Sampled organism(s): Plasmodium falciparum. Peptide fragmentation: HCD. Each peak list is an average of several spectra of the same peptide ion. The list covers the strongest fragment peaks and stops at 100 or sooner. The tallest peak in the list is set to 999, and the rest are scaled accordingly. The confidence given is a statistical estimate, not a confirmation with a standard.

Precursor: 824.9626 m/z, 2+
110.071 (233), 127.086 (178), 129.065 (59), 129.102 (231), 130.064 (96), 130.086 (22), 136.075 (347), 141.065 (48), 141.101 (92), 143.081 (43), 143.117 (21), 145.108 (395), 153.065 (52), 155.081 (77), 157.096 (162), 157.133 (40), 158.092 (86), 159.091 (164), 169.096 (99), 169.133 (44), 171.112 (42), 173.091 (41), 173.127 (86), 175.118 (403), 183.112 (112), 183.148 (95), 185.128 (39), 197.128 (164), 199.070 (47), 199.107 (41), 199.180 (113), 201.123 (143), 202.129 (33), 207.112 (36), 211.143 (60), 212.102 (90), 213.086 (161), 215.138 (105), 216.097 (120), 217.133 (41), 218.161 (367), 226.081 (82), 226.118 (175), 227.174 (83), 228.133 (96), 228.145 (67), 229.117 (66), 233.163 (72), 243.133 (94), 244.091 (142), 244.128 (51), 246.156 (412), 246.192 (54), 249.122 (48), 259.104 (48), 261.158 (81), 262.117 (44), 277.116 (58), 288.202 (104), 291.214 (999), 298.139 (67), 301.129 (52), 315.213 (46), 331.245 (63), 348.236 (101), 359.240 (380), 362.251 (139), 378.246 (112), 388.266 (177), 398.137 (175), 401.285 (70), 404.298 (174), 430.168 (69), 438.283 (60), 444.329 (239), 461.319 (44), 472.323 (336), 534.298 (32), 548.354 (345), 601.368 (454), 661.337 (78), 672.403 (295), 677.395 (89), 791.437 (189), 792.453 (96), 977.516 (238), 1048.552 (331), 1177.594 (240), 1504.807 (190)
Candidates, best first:
* [iTRAQ4plex]-TLLEAWNEFIIR (confidence 99%)
PTMs: an iTRAQ 4-plex tag on the N-terminus
Matched intensity: 43%
Interpreted peaks: tag ion at 145.108 | y1-NH3 at 158.092 | imm W at 159.091 | y1 at 175.118 | a1 at 218.161 | b1 at 246.156 | y2 at 288.202 | a2 at 331.245 | b2 at 359.240 | y3 at 401.285 | int(WNE) at 430.168 | a3 at 444.329 | b3 at 472.323 | y4 at 548.354 | b4 at 601.368 | b5 at 672.403 | y5 at 677.395 | y6 at 791.437 | y6 13C at 792.453 | y7 at 977.516 | y8 at 1048.552 | y9 at 1177.594